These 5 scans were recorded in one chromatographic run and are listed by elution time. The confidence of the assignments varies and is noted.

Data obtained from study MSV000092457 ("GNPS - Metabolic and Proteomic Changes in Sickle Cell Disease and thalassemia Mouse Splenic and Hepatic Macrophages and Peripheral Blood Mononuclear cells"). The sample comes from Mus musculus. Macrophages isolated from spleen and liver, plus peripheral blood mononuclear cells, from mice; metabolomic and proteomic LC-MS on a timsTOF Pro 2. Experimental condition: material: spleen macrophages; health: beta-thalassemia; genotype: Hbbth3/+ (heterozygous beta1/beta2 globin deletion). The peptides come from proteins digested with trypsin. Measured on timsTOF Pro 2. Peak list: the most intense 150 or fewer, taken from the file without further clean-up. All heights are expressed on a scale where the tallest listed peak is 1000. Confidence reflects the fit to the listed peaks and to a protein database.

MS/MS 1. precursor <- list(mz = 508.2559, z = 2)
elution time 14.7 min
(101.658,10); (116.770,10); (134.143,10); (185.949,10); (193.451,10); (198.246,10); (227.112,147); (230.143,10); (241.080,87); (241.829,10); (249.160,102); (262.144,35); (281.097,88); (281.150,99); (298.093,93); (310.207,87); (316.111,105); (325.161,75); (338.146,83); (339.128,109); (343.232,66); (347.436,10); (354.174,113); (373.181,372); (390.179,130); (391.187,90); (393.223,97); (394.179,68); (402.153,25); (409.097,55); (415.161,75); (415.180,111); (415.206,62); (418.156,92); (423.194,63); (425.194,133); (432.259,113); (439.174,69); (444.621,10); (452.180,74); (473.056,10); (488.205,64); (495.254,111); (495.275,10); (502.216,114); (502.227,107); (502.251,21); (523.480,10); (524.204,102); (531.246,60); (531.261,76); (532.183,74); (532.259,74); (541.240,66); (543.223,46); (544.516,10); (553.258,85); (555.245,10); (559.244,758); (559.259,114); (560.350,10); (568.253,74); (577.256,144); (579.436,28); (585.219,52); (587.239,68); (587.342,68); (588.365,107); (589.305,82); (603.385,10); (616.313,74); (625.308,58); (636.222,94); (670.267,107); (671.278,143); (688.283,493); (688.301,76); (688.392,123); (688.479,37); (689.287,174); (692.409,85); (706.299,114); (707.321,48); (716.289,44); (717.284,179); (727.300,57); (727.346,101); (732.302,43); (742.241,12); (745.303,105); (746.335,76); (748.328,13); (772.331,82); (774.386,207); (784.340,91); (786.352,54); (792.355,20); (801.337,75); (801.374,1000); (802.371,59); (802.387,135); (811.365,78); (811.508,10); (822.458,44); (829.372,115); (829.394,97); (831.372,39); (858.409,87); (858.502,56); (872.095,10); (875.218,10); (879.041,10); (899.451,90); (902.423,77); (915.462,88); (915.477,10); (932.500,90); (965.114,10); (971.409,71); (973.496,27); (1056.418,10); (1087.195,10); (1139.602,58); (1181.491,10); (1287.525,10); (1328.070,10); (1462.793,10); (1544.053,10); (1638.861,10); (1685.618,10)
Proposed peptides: unidentified

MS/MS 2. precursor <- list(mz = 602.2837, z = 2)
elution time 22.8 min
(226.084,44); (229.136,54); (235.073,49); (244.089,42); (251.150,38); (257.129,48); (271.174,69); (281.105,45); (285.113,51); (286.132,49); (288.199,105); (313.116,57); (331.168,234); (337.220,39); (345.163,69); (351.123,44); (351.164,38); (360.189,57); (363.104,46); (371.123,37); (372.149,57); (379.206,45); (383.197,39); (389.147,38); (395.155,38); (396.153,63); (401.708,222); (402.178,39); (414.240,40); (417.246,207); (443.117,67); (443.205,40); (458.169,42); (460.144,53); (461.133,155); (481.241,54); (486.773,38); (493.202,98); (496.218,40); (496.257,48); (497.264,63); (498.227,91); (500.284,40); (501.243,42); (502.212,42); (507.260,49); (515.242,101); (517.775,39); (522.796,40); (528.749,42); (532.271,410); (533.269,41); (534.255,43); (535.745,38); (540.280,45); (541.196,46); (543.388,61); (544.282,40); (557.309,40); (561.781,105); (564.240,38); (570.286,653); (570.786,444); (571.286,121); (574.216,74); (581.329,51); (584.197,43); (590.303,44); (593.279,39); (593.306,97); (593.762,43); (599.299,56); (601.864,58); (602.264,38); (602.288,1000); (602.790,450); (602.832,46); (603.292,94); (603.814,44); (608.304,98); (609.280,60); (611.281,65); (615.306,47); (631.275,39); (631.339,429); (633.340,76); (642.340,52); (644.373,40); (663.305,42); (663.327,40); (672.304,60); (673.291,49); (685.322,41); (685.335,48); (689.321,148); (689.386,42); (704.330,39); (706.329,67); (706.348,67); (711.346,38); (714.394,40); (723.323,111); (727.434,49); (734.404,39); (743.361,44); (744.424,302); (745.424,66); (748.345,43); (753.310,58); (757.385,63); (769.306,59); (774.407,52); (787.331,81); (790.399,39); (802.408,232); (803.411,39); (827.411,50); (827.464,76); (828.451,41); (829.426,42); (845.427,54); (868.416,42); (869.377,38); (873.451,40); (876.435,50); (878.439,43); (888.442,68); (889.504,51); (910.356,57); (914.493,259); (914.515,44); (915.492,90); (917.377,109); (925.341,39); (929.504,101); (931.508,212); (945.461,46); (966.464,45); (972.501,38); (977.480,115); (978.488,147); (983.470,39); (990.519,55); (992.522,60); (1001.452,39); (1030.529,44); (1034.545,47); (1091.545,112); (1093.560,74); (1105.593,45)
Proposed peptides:
* QD[-18.0106]SM[+15.9949]LVDELR (good)
Annotated peaks: 288.199 y2, 417.246 y3, 532.271 y4, 631.339 y5, 744.424 y6, 978.488 y8, 226.084 b2, 313.116 b3, 460.144 b4, 672.304 b6, 787.331 b7, 271.174 y2-NH3, 515.242 y4-NH3, 827.464 y7-CH4SO, 873.451 y7-H2O, 914.493 y8-CH4SO, 481.241 y8-NH3²⁺, 396.153 b4-CH4SO, 443.117 b4-NH3, 608.304 b6-CH4SO, 769.306 b7-H2O, 285.113 a3, 570.286 parent-CH4SO²⁺, 593.279 parent-H2O²⁺, 593.762 parent-NH3²⁺, 602.288 parent²⁺, 533.269 y4 isotope, 570.786 parent-CH4SO²⁺ isotope, 571.286 parent-CH4SO²⁺ 2nd isotope, 602.790 parent²⁺ isotope, 603.292 parent²⁺ 2nd isotope, 745.424 y6 isotope, 915.492 y8-CH4SO isotope

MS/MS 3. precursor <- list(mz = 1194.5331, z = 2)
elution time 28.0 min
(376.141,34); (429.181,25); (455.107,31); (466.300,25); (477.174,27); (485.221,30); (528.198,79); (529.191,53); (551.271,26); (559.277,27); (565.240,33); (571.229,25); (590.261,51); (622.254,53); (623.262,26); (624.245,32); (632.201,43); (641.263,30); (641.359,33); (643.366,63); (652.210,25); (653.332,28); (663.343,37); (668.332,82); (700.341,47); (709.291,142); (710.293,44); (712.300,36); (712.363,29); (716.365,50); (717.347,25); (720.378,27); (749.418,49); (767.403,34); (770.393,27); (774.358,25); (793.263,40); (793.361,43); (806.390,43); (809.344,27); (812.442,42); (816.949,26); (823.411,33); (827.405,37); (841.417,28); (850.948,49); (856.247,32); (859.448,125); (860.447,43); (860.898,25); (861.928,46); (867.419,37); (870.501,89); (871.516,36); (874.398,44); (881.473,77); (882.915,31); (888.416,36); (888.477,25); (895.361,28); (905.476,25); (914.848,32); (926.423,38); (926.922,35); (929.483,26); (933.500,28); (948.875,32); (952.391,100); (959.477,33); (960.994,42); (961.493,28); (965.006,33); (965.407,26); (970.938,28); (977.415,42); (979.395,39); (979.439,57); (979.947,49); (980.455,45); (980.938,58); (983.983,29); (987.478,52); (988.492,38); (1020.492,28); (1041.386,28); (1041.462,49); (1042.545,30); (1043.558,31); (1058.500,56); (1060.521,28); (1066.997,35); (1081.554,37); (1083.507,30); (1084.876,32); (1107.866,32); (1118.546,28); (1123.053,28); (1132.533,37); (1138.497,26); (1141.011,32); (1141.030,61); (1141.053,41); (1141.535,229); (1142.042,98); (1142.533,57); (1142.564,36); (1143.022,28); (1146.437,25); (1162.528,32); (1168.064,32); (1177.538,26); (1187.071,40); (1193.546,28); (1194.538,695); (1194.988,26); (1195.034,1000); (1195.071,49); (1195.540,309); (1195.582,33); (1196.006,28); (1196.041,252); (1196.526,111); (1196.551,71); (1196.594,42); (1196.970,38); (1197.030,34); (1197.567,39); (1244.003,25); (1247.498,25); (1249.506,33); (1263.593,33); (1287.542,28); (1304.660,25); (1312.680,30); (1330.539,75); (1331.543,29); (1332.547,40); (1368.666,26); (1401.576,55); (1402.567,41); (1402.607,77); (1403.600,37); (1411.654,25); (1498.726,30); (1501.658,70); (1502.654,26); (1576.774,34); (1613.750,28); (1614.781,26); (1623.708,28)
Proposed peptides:
* LTESP[+15.9949]C[+57.0215]ALVASQYGWSGNM[+15.9949]ER (fair)
Annotated peaks: 565.240 y4, 622.254 y5, 709.291 y6, 895.361 y7, 952.391 y8, 1330.539 y11, 1401.576 y12, 1613.750 y14, 979.439 y17²⁺, 888.416 b8, 987.478 b9, 1058.500 b10, 959.477 a9, 1162.528 parent-CH4SO²⁺, 623.262 y5 isotope, 710.293 y6 isotope, 979.947 y17²⁺ isotope, 980.455 y17²⁺ 2nd isotope, 1331.543 y11 isotope, 1332.547 y11 2nd isotope

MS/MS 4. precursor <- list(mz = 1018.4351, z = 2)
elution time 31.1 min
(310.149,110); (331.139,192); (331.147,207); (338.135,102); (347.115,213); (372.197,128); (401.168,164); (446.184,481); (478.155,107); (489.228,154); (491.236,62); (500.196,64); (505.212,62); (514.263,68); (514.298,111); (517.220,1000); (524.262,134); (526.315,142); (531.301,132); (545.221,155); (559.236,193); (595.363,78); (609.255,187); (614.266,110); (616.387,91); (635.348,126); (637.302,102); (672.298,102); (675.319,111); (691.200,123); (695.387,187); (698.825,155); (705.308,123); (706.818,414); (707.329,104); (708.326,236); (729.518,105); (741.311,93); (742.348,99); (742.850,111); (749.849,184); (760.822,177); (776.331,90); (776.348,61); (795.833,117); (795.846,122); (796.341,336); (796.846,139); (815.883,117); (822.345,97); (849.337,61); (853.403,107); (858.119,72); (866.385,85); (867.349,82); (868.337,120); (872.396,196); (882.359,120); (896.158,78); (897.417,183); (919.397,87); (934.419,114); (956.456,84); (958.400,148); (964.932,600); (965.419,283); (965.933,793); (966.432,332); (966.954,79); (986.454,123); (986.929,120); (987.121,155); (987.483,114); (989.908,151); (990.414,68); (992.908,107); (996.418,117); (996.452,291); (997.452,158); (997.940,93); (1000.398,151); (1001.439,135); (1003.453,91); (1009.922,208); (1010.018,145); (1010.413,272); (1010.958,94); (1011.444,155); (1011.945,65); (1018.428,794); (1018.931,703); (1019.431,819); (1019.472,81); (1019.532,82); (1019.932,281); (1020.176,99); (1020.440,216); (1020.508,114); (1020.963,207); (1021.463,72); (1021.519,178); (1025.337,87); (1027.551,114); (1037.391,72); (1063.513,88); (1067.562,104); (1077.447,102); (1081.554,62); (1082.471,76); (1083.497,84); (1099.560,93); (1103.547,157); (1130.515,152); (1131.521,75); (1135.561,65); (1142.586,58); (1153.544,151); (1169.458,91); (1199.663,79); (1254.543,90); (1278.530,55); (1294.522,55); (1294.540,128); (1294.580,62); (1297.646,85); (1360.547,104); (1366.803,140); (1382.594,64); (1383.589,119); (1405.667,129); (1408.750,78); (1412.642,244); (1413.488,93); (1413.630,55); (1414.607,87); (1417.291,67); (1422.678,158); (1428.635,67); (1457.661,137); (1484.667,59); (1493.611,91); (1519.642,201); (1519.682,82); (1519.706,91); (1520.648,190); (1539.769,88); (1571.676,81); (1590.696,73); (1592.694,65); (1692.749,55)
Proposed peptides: no peptide assigned

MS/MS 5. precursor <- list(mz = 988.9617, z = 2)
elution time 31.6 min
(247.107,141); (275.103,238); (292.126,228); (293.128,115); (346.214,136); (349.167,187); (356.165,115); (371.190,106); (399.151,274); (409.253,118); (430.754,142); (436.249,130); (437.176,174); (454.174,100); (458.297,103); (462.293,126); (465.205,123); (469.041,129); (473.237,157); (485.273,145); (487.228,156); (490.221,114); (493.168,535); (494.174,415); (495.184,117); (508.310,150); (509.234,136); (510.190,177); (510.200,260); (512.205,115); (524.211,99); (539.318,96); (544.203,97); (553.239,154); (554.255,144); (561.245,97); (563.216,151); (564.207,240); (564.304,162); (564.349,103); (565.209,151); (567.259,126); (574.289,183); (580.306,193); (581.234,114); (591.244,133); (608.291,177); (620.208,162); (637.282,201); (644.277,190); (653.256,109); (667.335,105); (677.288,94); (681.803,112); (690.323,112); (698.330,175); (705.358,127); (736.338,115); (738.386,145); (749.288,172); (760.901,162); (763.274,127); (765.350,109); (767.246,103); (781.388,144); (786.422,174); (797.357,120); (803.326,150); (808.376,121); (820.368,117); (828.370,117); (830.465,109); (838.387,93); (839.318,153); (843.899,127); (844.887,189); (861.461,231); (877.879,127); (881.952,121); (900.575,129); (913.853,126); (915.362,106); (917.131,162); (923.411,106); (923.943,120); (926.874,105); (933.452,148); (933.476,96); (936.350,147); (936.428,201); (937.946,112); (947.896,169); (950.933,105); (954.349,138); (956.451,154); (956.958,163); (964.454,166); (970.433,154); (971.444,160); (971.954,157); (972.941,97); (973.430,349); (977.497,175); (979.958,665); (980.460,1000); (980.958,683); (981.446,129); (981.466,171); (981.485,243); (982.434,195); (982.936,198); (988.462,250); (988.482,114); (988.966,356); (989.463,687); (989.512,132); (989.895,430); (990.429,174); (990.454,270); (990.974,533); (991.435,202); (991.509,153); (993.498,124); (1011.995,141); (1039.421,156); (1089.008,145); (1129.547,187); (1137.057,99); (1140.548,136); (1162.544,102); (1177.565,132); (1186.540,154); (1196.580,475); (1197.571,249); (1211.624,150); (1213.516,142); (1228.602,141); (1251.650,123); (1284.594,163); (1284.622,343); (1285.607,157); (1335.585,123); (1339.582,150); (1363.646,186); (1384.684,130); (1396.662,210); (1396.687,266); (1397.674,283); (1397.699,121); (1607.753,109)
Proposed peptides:
* QYW[+31.9898]ALSGYDLQQGYPR (speculative)
Annotated peaks: 861.461 y7, 1196.580 y10, 1396.687 y12, 292.126 b2, 510.200 b3, 581.234 b4, 838.387 b7, 690.323 y12-NH3²⁺, 275.103 b2-NH3, 493.168 b3-NH3, 563.216 b4-H2O, 564.207 b4-NH3, 677.288 b5-NH3, 820.368 b7-H2O, 1339.582 b11-H2O, 553.239 a4, 979.958 parent-H2O²⁺, 980.460 parent-NH3²⁺, 988.966 parent²⁺, 565.209 b4-NH3 isotope, 980.958 parent-NH3²⁺ isotope, 981.466 parent-NH3²⁺ 2nd isotope, 989.463 parent²⁺ isotope, 1397.699 y12 isotope